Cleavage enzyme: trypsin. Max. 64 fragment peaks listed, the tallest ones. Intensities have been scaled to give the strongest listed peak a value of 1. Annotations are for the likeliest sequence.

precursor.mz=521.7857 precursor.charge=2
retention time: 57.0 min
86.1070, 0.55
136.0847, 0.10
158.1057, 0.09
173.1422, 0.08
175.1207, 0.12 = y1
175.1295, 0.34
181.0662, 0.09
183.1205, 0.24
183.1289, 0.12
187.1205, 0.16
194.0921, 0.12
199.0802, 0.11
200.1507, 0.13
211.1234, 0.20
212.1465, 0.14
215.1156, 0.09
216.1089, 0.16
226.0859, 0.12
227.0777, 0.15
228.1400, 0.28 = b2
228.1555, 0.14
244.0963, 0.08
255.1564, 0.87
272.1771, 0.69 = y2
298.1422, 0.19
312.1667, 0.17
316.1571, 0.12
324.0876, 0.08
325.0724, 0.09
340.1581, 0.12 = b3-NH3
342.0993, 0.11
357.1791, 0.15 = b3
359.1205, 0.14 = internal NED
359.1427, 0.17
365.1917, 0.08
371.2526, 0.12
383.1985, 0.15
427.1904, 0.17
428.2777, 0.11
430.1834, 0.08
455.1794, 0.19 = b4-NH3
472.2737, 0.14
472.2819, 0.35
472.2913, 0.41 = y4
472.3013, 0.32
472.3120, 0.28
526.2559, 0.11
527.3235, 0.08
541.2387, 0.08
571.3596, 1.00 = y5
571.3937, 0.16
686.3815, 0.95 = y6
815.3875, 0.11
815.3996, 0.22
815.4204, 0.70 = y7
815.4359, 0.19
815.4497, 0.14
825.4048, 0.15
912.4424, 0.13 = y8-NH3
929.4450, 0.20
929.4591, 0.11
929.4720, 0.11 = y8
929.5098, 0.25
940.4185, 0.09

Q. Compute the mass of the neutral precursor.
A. The m/z less the proton mass (1.00728), all multiplied by 2, is 1041.557 Da.

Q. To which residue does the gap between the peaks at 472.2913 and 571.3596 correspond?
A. The step is 99.0683; valine (V) has residue mass 99.0684 and matches it.

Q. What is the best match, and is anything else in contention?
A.
  LNEDVTVPR	firm

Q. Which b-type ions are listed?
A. b2 and b3.

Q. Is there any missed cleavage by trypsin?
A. It has none.

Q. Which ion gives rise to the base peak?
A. m/z 571.3596 is identified as y5, representing the last 5 residues (VTVPR), charge 1+.